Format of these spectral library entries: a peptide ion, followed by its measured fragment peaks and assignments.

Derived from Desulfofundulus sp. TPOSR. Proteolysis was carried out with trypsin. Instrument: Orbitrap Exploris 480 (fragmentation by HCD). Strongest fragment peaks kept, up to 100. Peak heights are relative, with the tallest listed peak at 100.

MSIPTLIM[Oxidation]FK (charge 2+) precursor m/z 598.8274
{101.072, 8}
{102.056, 9}
{104.053, 15} = imm(M)
{110.072, 7}
{111.211, 2}
{115.087, 4}
{120.081, 24} = imm(F)
{129.103, 18} = y1-H2O
{136.077, 3}
{138.329, 3}
{139.829, 3}
{146.064, 3}
{147.114, 4} = y1
{154.302, 3}
{157.135, 3}
{164.660, 3}
{171.114, 8} = internal-PT-CO
{175.087, 17}
{175.119, 14}
{185.167, 5}
{186.125, 4}
{187.072, 4}
{187.145, 3}
{191.086, 14} = a2
{197.131, 4}
{199.109, 6} = internal-PT
{201.069, 19} = b2-H2O
{211.147, 3} = internal-IP
{219.081, 33} = b2
{286.158, 3}
{294.184, 7} = y2
{303.179, 4}
{312.193, 7} = internal-IPT
{314.155, 25} = b3-H2O
{355.105, 3}
{373.704, 3}
{377.220, 7} = y3-CH4SO
{382.218, 3}
{385.259, 12}
{397.286, 5}
{401.251, 5} = y7-CH4SO 2+
{423.221, 6}
{425.276, 4} = internal-IPTL
{431.271, 5}
{433.248, 45} = y7 2+
{437.229, 3}
{438.761, 5}
{441.217, 19} = y3
{449.217, 8}
{490.308, 7} = y4-CH4SO
{508.312, 4}
{523.959, 6}
{532.324, 15}
{533.320, 4}
{554.305, 12} = y4
{562.300, 6}
{572.309, 7}
{578.349, 4}
{603.389, 4} = y5-CH4SO
{617.344, 3}
{635.366, 21}
{661.370, 16}
{667.391, 15} = y5
{684.373, 4}
{691.352, 6}
{704.435, 6} = y6-CH4SO
{719.376, 5}
{746.400, 5}
{763.423, 25}
{768.437, 18} = y6
{777.402, 4}
{778.417, 5}
{789.399, 5}
{801.490, 57} = y7-CH4SO
{805.386, 23}
{841.454, 4}
{847.478, 7} = y7-H2O
{863.448, 10}
{865.489, 100} = y7
{876.511, 9}
{914.563, 4}
{918.471, 15}
{1065.612, 5} = y9
Estimated probability: 99%

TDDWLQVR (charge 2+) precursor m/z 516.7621
{101.072, 7} = imm(Q)
{102.056, 8}
{120.081, 48}
{129.066, 13}
{129.103, 7}
{130.066, 38}
{132.082, 3}
{136.077, 4}
{145.062, 3}
{145.098, 7}
{158.094, 3} = y1-NH3
{159.092, 24} = imm(W)
{171.077, 23}
{173.057, 2}
{175.120, 26} = y1
{185.166, 12}
{187.090, 4}
{189.088, 36} = a2
{199.073, 6} = b2-H2O
{201.125, 4}
{213.161, 6}
{217.083, 41} = b2
{217.107, 3}
{228.136, 5} = internal-QV
{229.119, 4}
{234.125, 7}
{242.152, 3} = internal-LQ
{244.094, 6}
{249.127, 2}
{257.162, 3} = y2-NH3
{258.110, 4}
{262.121, 8}
{274.123, 11}
{274.190, 11} = y2
{277.122, 3}
{302.117, 8} = internal-DW
{311.175, 2}
{314.100, 6} = b3-H2O
{329.184, 2}
{332.110, 35} = b3
{342.698, 4} = y5-NH3 2+
{344.660, 5}
{357.178, 4}
{367.211, 3}
{368.193, 3}
{384.238, 2} = y3-H2O
{385.225, 7} = y3-NH3
{399.135, 2}
{400.270, 5}
{400.695, 2}
{401.281, 2}
{402.248, 55} = y3
{402.312, 3}
{406.245, 14}
{412.226, 2}
{431.290, 3}
{452.752, 3}
{461.764, 7}
{472.185, 10}
{490.195, 6}
{498.306, 3} = y4-NH3
{500.180, 3} = b4-H2O
{505.208, 8}
{508.257, 4}
{529.313, 4}
{557.271, 3}
{584.332, 5}
{584.834, 8}
{591.296, 2}
{618.293, 6}
{640.336, 2}
{640.847, 3}
{648.317, 8}
{649.347, 7}
{649.868, 3}
{684.391, 2} = y5-NH3
{692.334, 2}
{701.414, 73} = y5
{704.377, 3}
{714.433, 3}
{715.425, 3}
{720.341, 4}
{722.889, 3}
{759.347, 3}
{769.419, 3}
{788.382, 5}
{791.407, 7}
{798.427, 2} = y6-H2O
{799.420, 5} = y6-NH3
{800.407, 2}
{811.483, 23}
{816.441, 100} = y6
{819.404, 8}
{903.404, 19}
{904.424, 6}
{913.463, 4} = y7-H2O
{918.477, 4}
{931.467, 33} = y7
{940.524, 5}
{941.509, 6}
Estimated probability: 99%

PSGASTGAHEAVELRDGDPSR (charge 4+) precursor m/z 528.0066
{104.053, 5}
{110.072, 25} = imm(H)
{120.081, 5}
{129.066, 3} = internal-GA
{129.103, 8}
{143.118, 19} = internal-AV-CO
{145.061, 10} = internal-SG
{147.114, 3}
{157.098, 25} = a2
{166.062, 3}
{171.077, 5}
{171.113, 10} = internal-AV
{175.120, 14} = y1
{185.093, 16} = b2
{216.098, 9} = internal-SGA
{226.156, 3}
{235.119, 7}
{242.115, 6} = b3
{244.167, 18}
{285.158, 3} = a4
{303.131, 3} = internal-SGAS
{313.153, 3} = b4
{341.194, 4} = y3-H2O
{359.205, 100} = y3
{369.681, 3}
{383.678, 7} = b9 2+
{442.250, 5}
{442.749, 21}
{448.199, 6} = b10 2+
{458.237, 25} = y8 2+
{472.258, 4}
{483.724, 3} = b11 2+
{494.244, 11} = y13 3+
{494.579, 12} = y13 3+ M+1
{519.254, 3}
{519.760, 3}
{523.755, 3} = precursor-NH3 4+
{531.252, 7} = y5
{534.809, 3}
{536.931, 7} = y15 3+
{557.268, 8}
{561.763, 4}
{570.615, 12} = y16 3+
{584.273, 7} = b18 3+
{587.952, 6}
{591.351, 3}
{597.777, 3} = b13 2+
{599.624, 17} = y17 3+
{607.811, 15} = y11 2+
{623.305, 10} = y18 3+
{630.633, 4}
{636.308, 5}
{641.874, 11}
{642.300, 26}
{642.646, 24}
{646.281, 4} = y6
{648.370, 4}
{649.377, 8}
{649.835, 5}
{650.384, 9}
{665.316, 7}
{669.299, 4}
{671.322, 50} = y20 3+
{674.983, 3}
{681.355, 4}
{692.845, 5}
{693.347, 7}
{697.390, 4}
{697.889, 5}
{698.374, 3}
{699.375, 4}
{706.396, 28}
{711.316, 3}
{719.829, 5}
{740.864, 17} = y13 2+
{741.363, 17} = y13 2+ M+1
{776.382, 7} = y14 2+
{776.885, 8} = y14 2+ M+1
{783.863, 11}
{784.353, 6}
{784.479, 5}
{798.337, 3}
{804.893, 25} = y15 2+
{810.397, 4}
{812.465, 24}
{818.375, 4}
{827.382, 23}
{855.417, 13} = y16 2+
{856.420, 17}
{881.431, 3}
{884.493, 5}
{898.932, 12} = y17 2+
{925.435, 4}
{943.516, 6}
{985.459, 11}
{1097.502, 3}
{1122.520, 7}
{1193.573, 3}
{1250.574, 8}
{1351.630, 3}
Estimated probability: 99%

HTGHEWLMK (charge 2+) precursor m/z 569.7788
{104.053, 5} = imm(M)
{110.072, 42} = imm(H)
{129.103, 35} = y1-H2O
{130.066, 3}
{130.087, 7} = y1-NH3
{147.113, 16} = y1
{156.078, 1}
{159.092, 5} = imm(W)
{166.098, 3}
{171.150, 7}
{175.120, 3}
{186.125, 4}
{194.094, 1}
{195.088, 4} = internal-GH
{199.145, 3}
{211.120, 3} = a2
{227.103, 1}
{232.141, 11}
{239.115, 11} = b2
{260.145, 2} = y2-H2O
{278.155, 15} = y2
{281.622, 2} = b5 2+
{283.141, 9}
{296.137, 2} = b3
{301.152, 6}
{324.129, 2} = internal-GHE
{347.171, 1}
{351.662, 1}
{360.666, 5}
{365.658, 5} = b6-H2O 2+
{374.663, 14} = b6 2+
{386.241, 2}
{391.238, 4} = y3
{396.226, 4}
{405.202, 1} = a4
{408.202, 2}
{414.236, 8}
{417.207, 5}
{421.723, 20}
{422.213, 9} = y6 2+
{425.180, 3} = internal-TGHE
{431.205, 13} = b7 2+
{433.195, 2} = b4
{435.171, 1}
{453.190, 2} = internal-HEW
{461.739, 1}
{470.250, 100}
{474.762, 1}
{483.281, 2}
{487.299, 2}
{501.248, 5} = y8 2+
{510.227, 7}
{511.787, 2}
{515.284, 2}
{530.250, 1}
{534.242, 1} = a5
{544.229, 3} = b5-H2O
{551.769, 2}
{552.268, 2}
{560.291, 1} = y4-NH3
{560.774, 34} = precursor-H2O 2+
{562.239, 9} = b5
{577.319, 8} = y4
{583.268, 1}
{595.295, 1}
{611.255, 4}
{616.344, 4}
{621.244, 2}
{623.310, 11}
{680.334, 1}
{696.349, 1}
{697.839, 3}
{702.314, 1}
{706.354, 7}
{716.390, 1}
{720.323, 3} = a6
{724.362, 41}
{730.306, 4} = b6-H2O
{732.348, 3}
{734.330, 2}
{745.384, 5}
{748.320, 10} = b6
{754.340, 3}
{815.388, 3}
{825.402, 1}
{833.409, 4} = a7
{837.451, 23}
{842.440, 18}
{843.410, 15}
{855.385, 3}
{861.405, 13} = b7
{900.443, 18} = y7
{939.493, 14}
{948.507, 1}
{964.448, 1} = a8
{974.436, 4} = b8-H2O
{983.480, 2} = y8-H2O
{992.444, 6} = b8
{1001.491, 16} = y8
{1011.473, 5}
Estimated probability: 99%